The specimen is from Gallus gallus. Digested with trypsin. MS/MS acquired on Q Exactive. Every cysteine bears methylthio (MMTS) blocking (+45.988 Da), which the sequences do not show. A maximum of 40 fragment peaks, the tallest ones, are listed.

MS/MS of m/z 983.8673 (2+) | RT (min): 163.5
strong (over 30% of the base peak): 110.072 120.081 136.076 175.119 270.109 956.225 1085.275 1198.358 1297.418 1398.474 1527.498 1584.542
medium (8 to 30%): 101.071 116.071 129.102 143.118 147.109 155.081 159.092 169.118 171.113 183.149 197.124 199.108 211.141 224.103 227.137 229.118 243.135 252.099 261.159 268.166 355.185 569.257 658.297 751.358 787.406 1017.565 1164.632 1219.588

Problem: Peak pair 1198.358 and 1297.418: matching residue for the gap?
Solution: Between the peaks lies a gap of 99.060, matching valine (V), for which the residue mass is 99.068.

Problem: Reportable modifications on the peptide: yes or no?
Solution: None.

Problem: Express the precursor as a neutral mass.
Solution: Neutral mass = 2 × (m/z − 1.00728) = 1965.720 Da.

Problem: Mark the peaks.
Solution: 175.119 [y1 +R], 956.225 [y7], 1085.275 [y8 +E], 1198.358 [y9 +L], 1297.418 [y10 +V], 1398.474 [y11 +T], 1527.498 [y12 +E], 1584.542 [y13 +G], 270.109 [b3 +DGP], 569.257 [b6 +LGE], 252.099 [b3-H2O], 751.358 [b8-H2O], 143.118 [int LG-CO], 155.081 [int GP], 171.113 [int LG], 183.149 [int PL-CO], 211.141 [int PL], 268.166 [int GPL], 136.076 [Imm-Y]

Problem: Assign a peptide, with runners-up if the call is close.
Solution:
  DGPLGETVLECYNCGCR (very high)